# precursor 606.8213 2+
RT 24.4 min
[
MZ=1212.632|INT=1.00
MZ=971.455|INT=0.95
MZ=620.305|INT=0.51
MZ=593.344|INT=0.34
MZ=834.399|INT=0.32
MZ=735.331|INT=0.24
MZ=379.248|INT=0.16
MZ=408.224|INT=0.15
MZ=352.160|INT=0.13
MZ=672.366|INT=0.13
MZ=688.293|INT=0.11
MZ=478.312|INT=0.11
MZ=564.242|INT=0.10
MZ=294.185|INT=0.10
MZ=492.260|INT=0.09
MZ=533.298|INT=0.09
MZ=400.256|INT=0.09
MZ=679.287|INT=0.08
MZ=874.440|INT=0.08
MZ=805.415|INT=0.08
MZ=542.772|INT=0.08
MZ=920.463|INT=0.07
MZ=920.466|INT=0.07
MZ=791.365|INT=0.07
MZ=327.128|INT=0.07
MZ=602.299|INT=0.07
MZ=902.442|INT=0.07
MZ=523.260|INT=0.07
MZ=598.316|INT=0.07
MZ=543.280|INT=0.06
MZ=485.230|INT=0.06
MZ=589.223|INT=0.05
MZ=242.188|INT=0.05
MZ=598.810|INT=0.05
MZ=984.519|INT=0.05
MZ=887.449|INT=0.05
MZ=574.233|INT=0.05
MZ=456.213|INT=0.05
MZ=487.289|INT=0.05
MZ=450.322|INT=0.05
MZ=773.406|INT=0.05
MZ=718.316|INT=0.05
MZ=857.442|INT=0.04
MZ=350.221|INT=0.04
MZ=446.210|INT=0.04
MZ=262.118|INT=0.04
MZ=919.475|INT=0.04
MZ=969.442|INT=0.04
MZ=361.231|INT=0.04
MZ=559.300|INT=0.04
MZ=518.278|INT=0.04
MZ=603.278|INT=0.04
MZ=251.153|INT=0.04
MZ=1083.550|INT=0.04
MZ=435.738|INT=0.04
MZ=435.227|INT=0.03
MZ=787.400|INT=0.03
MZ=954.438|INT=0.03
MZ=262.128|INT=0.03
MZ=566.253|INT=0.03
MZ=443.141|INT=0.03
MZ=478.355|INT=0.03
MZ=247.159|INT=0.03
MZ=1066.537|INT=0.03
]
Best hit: KLHVDPDNFK 99%
Modifications: none
Elemental formula: C55H85N15O16
Calculated monoisotopic mass: 1211.6299 Da
Mass error: -1.5 ppm
Matched intensity: 72%
Bond coverage: 9 of 9
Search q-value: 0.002
Observed mass: 1211.628 Da
Assigned peaks: 242.188 is b2; 251.153 is internal LH; 262.118 is internal NF; 294.185 is y2; 327.128 is internal PDN; 350.221 is internal LHV; 352.160 is internal HVD; 361.231 is b3-18; 379.248 is b3; 408.224 is y3; 450.322 is a4; 478.312 is b4; 523.260 is y4; 542.772 is y9(2+); 593.344 is b5; 598.316 is p-17(2+); 602.299 is y5-18; 603.278 is y5-17; 620.305 is y5; 718.316 is y6-17; 735.331 is y6; 787.400 is b7-18; 805.415 is b7; 834.399 is y7; 902.442 is b8-17; 919.475 is b8; 954.438 is y8-17; 971.455 is y8; 1066.537 is b9; 1212.632 is p

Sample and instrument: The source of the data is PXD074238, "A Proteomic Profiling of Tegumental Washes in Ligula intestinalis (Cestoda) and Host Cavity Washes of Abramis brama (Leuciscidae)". The study characterises the host–parasite interface between Ligula intestinalis plerocercoids and their fish host, the common bream. Proteomes of tegumental washes from the parasite surface and of body cavity washes from infected and uninfected bream were compared, with each sample run in duplicate. The digesting enzyme was trypsin. Which instrument? timsTOF Pro.